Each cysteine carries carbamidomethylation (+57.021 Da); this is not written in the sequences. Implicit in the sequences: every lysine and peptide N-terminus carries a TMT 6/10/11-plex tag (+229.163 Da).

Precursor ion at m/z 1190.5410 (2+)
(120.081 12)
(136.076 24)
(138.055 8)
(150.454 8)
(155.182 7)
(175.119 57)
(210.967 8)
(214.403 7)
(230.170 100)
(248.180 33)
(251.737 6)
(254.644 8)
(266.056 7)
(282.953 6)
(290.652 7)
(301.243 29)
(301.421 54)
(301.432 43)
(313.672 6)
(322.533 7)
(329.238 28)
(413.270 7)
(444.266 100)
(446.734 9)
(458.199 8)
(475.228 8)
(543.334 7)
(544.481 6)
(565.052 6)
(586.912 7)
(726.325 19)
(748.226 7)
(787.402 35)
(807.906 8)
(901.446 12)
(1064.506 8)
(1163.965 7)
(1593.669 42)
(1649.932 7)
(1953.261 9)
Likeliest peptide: VDVEDGGYYSCVAFNGQDR
Confidence: strong, 90%
Mods: only the fixed ones
Chemical formula: C99[13C]4H151N26[15N]O36S
Precursor mass error: +1.4 ppm
Backbone bonds with an ion: 8 of 18
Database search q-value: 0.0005
Protein's organism: Mus musculus
Precursor neutral mass: 2379.067 Da
Fragment ions:
175.119,y1
475.228,y4
1593.669,y14
329.238,b1
444.266,b2
543.334,b3
787.402,b5
901.446,b7
1064.506,b8
458.199,y4-NH3
301.243,a1
120.081,Imm-F
136.076,Imm-Y
230.170,intact tag

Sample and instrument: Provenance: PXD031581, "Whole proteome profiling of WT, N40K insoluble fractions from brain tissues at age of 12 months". The sample originates from Mus musculus. Cleavage enzyme: trypsin. Instrument and fragmentation method: Q Exactive HF, HCD.